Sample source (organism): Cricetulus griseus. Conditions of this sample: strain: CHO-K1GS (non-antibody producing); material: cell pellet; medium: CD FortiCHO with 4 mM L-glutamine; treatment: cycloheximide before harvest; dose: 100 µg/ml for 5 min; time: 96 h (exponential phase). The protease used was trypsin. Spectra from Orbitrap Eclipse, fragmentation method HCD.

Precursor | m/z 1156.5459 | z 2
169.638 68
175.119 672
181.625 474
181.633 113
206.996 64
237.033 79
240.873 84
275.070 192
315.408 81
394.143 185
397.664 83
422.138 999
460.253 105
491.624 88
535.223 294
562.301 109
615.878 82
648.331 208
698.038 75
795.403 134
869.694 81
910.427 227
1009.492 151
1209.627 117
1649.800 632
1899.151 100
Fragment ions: 460.253 (y4), 648.331 (y6 +ST), 795.403 (y7 +F), 910.427 (y8 +D), 1009.492 (y9 +V), 1649.800 (y15), 275.070 (b2 +[+27.9949]-DM), 422.138 (b3 +F), 535.223 (b4 +L), 394.143 (a3)
Hits:
#1 [+27.9949]-DMFLQPDLDSLVDFSTANQK	0.85
#2 other	0.15
PTMs: formylation on the N-terminus | Theoretical neutral mass: 2311.0678 Da | Explained intensity: 57% | From protein: Myb-binding protein 1A isoform X3 (Mybbp1a, A0A9J7GDD4) | Position in protein: 411-430 | Observed mass: 2311.077 Da